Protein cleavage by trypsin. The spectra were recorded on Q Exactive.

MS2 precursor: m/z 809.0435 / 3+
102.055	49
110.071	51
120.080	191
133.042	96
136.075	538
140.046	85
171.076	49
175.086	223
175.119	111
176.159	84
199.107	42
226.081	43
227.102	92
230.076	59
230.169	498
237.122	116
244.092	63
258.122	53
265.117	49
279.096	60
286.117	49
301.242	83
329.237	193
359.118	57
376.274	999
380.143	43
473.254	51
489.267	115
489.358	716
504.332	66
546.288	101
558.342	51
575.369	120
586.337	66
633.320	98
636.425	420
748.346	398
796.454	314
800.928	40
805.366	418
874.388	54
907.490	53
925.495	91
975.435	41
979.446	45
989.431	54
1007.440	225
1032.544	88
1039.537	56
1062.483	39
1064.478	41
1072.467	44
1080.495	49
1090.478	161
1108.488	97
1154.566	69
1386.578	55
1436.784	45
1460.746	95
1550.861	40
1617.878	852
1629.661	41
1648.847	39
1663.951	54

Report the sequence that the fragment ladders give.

Precursor m/z 809.0435, charge 3+, neutral mass 2424.109 Da.

Reading the y ions from the C-terminus, with water plus a proton (19.018) as the start:
y1 376.274: +357.256 = K(+229.16)
y2 489.358: +113.084 = L/I
y3 636.425: +147.067 = F
y4 796.454: +160.029 = C(+57.02)
y5 925.495: +129.041 = E
y6 1039.537: +114.042 = N
y7 1154.566: +115.029 = D
Step from the last y ion to MH+: 1270.55 = unidentified residues

b series (read from the N-terminus; start 1.007, a proton):
b1 329.237: +328.230 = V with the terminal +229.16
b2 489.267: +160.030 = C(+57.02)
b3 546.288: +57.021 = G
b4 633.320: +87.032 = S
b5 748.346: +115.026 = D
b6 805.366: +57.020 = G
b 1007.440: +202.074 = a gap (could be A + M, or D + S, in either order)
b 1108.488: +101.048 = T
b 1386.578: +278.090 = a gap (could be D + Y, or F + M, or M + M(+15.99), in either order)
b 1629.661: +243.083 = a gap (could be D + Q, or E + N, or G + W, in either order)

The complement of y 1154.566 lies 163.07 from b 1108.488: Y

Sequence with mass gaps: [+229.1629]-VC[+57.0215]GSDG<gap 202.074>TYDNEC[+57.0215]FLK[+229.1629]. Any L could be I.

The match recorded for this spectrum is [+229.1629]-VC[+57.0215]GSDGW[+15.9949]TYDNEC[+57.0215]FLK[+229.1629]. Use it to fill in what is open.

W[+15.9949] weighs 202.074, for the gap of 202.074.
Whole peptide: calculated 2424.113 Da, measured 2424.109.

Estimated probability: 90%
Peaks accounted for: y1 +K[+229.1629] 376.274; y2 +L 489.358; y3 +F 636.425; y4 +C[+57.0215] 796.454; y5 +E 925.495; y6 +N 1039.537; y7 +D 1154.566; b1 +[+229.1629]-V 329.237; b2 +C[+57.0215] 489.267; b3 +G 546.288; b4 +S 633.320; b5 +D 748.346; b6 +G 805.366; b7 +W[+15.9949] 1007.440; b8 +T 1108.488; b10 +YD 1386.578; b12 +NE 1629.661; y5-H2O 907.490; b7-H2O 989.431; b8-H2O 1090.478; a1 301.242; a7 979.446; a8 1080.495; int(NE-H2O) 226.081; int(DN) 230.076; int(TY-CO) 237.122; int(NE) 244.092; int(TY) 265.117; int(YD) 279.096; int(DNE) 359.118; int(TYD) 380.143; imm. E 102.055; imm. F 120.080; imm. C(cam) 133.042; imm. Y 136.075; tag ion 230.169